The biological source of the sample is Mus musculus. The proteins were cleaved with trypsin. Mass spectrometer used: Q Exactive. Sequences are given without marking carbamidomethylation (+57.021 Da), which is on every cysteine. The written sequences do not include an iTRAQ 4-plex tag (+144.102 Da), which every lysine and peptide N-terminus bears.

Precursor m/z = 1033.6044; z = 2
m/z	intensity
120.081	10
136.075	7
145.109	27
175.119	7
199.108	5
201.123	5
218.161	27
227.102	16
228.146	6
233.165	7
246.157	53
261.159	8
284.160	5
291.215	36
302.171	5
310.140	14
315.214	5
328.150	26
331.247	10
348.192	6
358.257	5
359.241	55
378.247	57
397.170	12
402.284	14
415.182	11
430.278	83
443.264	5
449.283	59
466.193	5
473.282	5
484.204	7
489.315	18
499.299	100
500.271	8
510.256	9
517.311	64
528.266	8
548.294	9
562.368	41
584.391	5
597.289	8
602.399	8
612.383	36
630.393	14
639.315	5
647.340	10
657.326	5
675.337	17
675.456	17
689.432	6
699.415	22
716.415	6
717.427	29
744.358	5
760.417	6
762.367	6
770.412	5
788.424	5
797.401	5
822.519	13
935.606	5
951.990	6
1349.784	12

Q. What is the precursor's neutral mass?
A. The calculation (m/z − 1.00728) × 2 returns 2065.194 Da.

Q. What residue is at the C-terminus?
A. It is lysine (K).

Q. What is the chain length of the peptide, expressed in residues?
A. 17 residues in total.

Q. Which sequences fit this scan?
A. TLASLSPETSLFIIASK (0.99)

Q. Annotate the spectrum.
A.
mz,ion
499.299,b4-H2O
430.278,b3
517.311,b4
449.283,y3
378.247,y2
359.241,b2
246.157,b1
562.368,y4
612.383,b5-H2O
291.215,y1
717.427,b6
145.109,tag ion
218.161,a1
328.150,PET internal
699.415,b6-H2O
489.315,a4
675.456,y5
675.337,PETSLF internal
227.102,PE internal
310.140,PET-H2O internal
402.284,a3
630.393,b5
822.519,y6
1349.784,y11
415.182,SPET internal
120.081,immonium F
331.247,a2
261.159,LF internal
528.266,PETSL internal
602.399,a5
233.165,LF-CO internal
348.192,SLF internal
689.432,a6
201.123,SL internal
284.160,TSL-H2O internal
935.606,y7
302.171,TSL internal
199.108,PE-CO internal

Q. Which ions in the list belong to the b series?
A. b1, b2, b3, b4, b5 and b6.

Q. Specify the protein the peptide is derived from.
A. Glucose-6-phosphate isomerase (Gpi, P06745), residues 195 to 211; it is shared, with other genes numbering 1.